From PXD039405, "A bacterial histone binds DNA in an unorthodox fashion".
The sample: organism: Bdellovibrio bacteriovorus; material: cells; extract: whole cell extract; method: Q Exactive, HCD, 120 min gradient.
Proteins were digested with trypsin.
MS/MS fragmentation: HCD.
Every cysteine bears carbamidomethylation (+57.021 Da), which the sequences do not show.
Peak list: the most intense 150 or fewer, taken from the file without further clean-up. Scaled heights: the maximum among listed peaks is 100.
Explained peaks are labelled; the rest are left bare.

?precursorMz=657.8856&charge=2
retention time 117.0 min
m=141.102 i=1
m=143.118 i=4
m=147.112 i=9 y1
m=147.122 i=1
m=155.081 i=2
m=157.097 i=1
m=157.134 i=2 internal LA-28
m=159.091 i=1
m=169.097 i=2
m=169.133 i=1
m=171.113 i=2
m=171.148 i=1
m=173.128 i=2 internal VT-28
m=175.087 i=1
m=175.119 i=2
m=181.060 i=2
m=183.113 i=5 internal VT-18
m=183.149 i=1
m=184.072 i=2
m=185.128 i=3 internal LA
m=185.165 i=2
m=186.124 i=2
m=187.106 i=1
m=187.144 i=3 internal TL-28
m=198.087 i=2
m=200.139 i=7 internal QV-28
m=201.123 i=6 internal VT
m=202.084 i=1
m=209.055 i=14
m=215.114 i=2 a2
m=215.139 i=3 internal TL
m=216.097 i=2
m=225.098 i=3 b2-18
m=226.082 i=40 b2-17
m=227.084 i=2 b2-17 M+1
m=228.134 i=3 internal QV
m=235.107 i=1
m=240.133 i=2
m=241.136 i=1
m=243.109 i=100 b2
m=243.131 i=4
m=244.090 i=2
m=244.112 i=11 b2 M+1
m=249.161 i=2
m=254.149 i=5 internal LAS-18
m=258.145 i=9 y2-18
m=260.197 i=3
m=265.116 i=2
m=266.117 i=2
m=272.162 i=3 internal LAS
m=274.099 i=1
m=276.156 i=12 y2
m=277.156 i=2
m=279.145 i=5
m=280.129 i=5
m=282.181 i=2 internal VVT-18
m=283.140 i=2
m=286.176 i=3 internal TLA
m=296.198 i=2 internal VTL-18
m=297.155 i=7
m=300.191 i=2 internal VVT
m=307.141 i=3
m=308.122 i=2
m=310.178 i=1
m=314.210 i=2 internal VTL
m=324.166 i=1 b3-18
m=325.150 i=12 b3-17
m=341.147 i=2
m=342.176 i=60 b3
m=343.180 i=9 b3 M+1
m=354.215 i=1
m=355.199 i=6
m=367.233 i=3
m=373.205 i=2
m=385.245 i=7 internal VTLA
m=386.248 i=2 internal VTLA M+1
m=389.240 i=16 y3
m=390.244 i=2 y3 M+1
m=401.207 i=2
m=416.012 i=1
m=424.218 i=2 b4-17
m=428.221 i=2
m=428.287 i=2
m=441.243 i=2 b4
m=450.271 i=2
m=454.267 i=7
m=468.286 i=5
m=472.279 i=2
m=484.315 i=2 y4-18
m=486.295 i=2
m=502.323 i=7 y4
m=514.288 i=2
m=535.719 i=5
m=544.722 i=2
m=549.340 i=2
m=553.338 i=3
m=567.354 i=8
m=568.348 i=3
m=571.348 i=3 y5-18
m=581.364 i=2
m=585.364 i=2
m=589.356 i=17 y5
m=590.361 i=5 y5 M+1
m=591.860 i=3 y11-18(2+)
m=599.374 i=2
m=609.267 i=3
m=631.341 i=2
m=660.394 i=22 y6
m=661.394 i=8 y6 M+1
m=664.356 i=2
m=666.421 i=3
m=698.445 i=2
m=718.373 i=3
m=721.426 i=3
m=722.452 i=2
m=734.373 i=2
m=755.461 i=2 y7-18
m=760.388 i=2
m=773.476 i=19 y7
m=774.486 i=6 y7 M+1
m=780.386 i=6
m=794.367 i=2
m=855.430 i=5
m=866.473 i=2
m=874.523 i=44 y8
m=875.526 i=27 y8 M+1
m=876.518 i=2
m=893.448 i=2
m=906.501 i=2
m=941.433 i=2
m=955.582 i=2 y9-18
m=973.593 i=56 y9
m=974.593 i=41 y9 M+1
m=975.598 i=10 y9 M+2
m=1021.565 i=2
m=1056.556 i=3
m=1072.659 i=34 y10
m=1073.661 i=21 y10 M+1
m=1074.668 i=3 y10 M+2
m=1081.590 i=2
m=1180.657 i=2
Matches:
#1 NQVVTLASIIEK, probability 0.99
Modified residues: none | Elemental formula: C58H103N15O19 | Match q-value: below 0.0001 | Order not shown by the fragments: N1-Q2